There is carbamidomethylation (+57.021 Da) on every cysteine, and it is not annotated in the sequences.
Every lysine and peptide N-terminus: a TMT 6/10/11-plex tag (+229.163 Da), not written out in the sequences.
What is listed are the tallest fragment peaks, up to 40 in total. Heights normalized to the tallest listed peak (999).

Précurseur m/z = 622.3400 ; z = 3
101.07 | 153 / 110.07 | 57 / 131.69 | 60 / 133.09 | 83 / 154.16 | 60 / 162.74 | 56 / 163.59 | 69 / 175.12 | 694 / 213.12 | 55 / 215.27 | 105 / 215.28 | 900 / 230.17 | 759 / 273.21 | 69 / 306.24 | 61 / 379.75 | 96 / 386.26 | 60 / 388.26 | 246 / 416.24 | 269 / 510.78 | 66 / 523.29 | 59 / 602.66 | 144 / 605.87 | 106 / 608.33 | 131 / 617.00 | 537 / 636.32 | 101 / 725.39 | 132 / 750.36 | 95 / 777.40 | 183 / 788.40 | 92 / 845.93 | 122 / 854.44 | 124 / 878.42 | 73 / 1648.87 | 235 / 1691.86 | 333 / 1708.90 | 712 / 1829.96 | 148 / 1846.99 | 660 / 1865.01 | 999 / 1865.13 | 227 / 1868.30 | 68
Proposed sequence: ADGYNQPDSKRR (firm)
Chemical formula: C73[13C]8H131N23[15N]2O25
Calculated monoisotopic mass: 1863.9957 Da
Precursor mass error: +1.3 ppm
Explained intensity: 42%
Backbone bonds with an ion: 6 of 11
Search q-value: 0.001
Peak assignments: imm Q 101.07, y1 175.12, whole tag 230.17, a1 273.21, y4-NH3(2+) 379.75, y4(2+) 388.26, b2 416.24, a4 608.33, b4 636.32, y10(2+) 725.39, b5 750.36, b6 878.42, prec 1865.01

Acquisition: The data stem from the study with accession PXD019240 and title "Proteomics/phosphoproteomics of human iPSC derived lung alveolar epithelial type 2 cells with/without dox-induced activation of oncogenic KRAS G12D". The sample under study is from Homo sapiens. The sample: strain: iPSC line with NKX2-1 GFP and SFTPC tdTomato reporters; material: iPSC-derived alveolar epithelial type 2 cells; genotype: doxycycline-inducible KRAS G12D in AAVS1; extract: whole proteome; tmt mix: doxycycline vs vehicle. Cleaved with trypsin. Spectra were acquired on Q Exactive HF-X. The peak lists were processed by MaxQuant, which moves fragments of known charge to their 1+ m/z.